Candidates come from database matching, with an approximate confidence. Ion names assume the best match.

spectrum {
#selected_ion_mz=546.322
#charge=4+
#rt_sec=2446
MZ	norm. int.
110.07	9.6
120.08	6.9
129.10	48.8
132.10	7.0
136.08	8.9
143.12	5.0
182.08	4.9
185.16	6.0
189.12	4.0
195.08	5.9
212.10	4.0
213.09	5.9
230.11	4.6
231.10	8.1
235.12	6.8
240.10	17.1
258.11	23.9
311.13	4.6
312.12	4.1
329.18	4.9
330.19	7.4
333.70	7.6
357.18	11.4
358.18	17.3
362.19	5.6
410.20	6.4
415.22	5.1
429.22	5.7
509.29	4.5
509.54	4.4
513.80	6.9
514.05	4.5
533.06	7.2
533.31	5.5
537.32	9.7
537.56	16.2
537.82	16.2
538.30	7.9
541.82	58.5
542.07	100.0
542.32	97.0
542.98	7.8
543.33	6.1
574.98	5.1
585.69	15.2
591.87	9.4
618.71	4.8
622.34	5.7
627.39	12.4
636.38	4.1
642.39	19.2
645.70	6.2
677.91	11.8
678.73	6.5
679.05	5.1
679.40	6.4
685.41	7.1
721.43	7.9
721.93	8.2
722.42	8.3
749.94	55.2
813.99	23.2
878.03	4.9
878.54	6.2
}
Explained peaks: 132.10 y1 | 591.87 y11^2+ | 627.39 y12^2+ | 677.91 y13^2+ | 721.43 y14^2+ | 749.94 y15^2+ | 813.99 y16^2+ | 878.03 y17^2+ | 585.69 y17^3+ | 618.71 y18^3+ | 642.39 y19^3+ | 685.41 y20^3+ | 258.11 b2 | 542.32 b16^3+ | 240.10 b2-H2O | 311.13 b3-H2O | 312.12 b3-NH3 | 410.20 b4-H2O | 333.70 b6-H2O^2+ | 230.11 a2 | 541.82 prec-H2O^4+ | 542.07 prec-NH3^4+ | 329.18 int TAVG | 721.93 y14^2+ 13C | 878.54 y17^2+ 13C
Call: QEAVKKGSTAVGVRGRDIVVL 0.99
Chemical formula: C94H168N30O29
Monoisotopic mass: 2181.2593 Da
Share of listed intensity explained: 62%
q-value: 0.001
Precursor neutral mass: 2181.259 Da

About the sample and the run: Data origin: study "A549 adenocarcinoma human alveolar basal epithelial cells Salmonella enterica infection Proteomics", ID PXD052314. Species listed for the study: Escherichia coli and Homo sapiens. Conditions of this sample: strain: A549; material: cells. No protease step here; the peptides were measured undigested. These are HCD spectra acquired on Orbitrap Exploris 480.